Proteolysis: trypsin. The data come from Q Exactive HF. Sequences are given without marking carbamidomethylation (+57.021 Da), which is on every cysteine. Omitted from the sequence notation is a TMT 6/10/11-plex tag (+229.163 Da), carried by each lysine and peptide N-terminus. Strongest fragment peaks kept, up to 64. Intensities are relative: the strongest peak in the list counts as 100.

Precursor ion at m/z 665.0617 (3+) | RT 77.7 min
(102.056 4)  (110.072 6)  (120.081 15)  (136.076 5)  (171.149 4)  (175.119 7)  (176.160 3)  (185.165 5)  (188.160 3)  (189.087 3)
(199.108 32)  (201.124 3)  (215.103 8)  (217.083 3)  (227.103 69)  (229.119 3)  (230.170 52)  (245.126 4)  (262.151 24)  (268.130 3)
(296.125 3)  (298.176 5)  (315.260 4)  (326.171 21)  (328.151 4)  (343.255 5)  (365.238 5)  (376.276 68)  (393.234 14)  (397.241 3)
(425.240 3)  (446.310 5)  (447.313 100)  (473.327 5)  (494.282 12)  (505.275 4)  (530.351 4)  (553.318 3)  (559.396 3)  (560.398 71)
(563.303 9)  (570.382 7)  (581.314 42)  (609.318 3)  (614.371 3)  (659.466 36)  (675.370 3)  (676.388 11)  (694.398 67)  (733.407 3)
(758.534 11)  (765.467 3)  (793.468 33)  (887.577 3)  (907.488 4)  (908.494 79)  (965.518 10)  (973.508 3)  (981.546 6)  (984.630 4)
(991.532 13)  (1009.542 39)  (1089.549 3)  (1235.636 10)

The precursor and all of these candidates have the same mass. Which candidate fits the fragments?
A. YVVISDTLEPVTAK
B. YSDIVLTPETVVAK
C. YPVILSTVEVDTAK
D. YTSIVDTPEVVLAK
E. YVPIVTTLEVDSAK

D

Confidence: very strong, 99%
Interpreted peaks: 102.056 [immonium E], 136.076 [immonium Y], 189.087 [internal-TS], 199.108 [internal-TP], 201.124 [internal-SI], 215.103 [internal-VD], 217.083 [internal-DT], 227.103 [internal-PE], 229.119 [internal-EV], 230.170 [tag ion], 326.171 [internal-PEV], 328.151 [internal-TPE], 365.238 [a1], 376.276 [y1], 393.234 [b1], 425.240 [internal-PEVV], 447.313 [y2], 494.282 [b2], 553.318 [a3], 560.398 [y3], 563.303 [b3-H2O], 581.314 [b3], 659.466 [y4], 676.388 [b4-H2O], 694.398 [b4], 758.534 [y5], 765.467 [a5], 793.468 [b5], 887.577 [y6], 908.494 [b6], 981.546 [a7], 984.630 [y7], 991.532 [b7-H2O], 1009.542 [b7], 1235.636 [b9]